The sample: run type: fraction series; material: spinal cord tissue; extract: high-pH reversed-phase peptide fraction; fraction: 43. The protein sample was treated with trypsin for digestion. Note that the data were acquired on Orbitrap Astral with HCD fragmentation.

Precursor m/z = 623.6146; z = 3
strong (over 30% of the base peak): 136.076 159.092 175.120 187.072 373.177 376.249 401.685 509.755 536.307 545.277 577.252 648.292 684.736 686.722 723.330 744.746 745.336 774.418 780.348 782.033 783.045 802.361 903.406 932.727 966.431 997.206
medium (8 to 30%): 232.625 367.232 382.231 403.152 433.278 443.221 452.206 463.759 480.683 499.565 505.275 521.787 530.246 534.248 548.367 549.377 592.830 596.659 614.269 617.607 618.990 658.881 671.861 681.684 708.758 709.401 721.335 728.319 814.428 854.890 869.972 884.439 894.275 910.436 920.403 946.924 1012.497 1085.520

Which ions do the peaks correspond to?
- y1, 175.120
- y4, 577.252
- y5, 648.292
- y6, 745.336
- y6^2, 373.177
- y7, 802.361
- y7^2, 401.685
- y8, 903.406
- y8^2, 452.206
- b3, 723.330
- b4, 780.348
- b5, 966.431
- y6-17, 728.319
- parent-18^3, 617.607
- imm(W), 159.092

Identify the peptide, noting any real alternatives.
[+304.2071]-C[+57.0215]EEGWTGPAC[+57.0215]NQR, probability 99%

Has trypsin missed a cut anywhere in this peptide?
Missed sites: 0.

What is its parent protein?
Teneurin-3 (TENM3, Q9P273), residues 698 to 710.

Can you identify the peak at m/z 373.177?
The ion at m/z 373.177 is y6^2, corresponding to the last 6 residues (PACNQR), charge 2+.